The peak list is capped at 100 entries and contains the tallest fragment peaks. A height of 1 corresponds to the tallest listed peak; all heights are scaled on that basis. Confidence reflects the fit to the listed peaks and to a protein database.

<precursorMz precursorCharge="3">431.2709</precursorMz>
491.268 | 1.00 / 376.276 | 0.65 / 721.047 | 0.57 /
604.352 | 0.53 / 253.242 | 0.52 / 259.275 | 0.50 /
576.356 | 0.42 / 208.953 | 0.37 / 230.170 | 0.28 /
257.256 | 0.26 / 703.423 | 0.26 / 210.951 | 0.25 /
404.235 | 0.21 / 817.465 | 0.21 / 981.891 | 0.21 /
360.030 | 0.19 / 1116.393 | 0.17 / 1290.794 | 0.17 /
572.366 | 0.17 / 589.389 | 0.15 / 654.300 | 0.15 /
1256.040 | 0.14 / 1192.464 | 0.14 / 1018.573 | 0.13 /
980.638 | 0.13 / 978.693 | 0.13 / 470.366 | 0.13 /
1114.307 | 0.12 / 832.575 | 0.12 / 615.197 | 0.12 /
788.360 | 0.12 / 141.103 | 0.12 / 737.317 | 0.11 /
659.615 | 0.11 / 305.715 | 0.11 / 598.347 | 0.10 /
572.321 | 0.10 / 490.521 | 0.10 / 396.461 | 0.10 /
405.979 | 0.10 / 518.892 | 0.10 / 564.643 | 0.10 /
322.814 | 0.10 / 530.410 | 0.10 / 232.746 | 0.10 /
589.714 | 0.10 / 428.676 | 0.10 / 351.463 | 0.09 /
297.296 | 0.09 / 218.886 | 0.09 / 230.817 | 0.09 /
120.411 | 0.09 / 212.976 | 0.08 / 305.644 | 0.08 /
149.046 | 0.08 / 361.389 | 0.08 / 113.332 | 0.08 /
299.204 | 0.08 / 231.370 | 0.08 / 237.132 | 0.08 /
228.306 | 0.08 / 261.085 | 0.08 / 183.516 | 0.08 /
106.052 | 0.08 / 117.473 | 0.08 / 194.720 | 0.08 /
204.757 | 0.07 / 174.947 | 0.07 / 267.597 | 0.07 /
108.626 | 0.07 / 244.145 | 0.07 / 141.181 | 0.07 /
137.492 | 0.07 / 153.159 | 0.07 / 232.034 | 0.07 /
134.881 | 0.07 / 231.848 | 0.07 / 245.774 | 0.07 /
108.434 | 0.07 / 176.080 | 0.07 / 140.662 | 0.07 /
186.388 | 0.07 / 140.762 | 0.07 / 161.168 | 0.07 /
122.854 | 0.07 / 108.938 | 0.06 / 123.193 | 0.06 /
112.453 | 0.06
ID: (+229.16)-SSSLVNVK(+229.16), probability 0.98
Modifications: a TMT 6/10/11-plex tag on the N-terminus and a TMT 6/10/11-plex tag on K8
Calculated mass: 1290.7913 Da
Explained intensity: 29%
Backbone bonds with an ion: 6 of 7
Organism: Mytilus galloprovincialis
Observed mass: 1290.791 Da
Ion assignments:
whole tag: 230.170
y1: 376.276
b2: 404.235
b3: 491.268
y3-NH3: 572.366
a4: 576.356
y3: 589.389
b4: 604.352
b5: 703.423
b6: 817.465

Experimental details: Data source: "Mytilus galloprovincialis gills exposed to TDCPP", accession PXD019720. This sample is of Mytilus galloprovincialis origin. Sample details: run type: fraction series; material: gills; mixed conditions: control, solvent control (acetone) and TDCPP 10 µg/L at 7 and 28 days; extract: high pH reversed-phase peptide fraction; fraction: fraction 6. enzyme=trypsin. Spectra from LTQ Orbitrap Elite.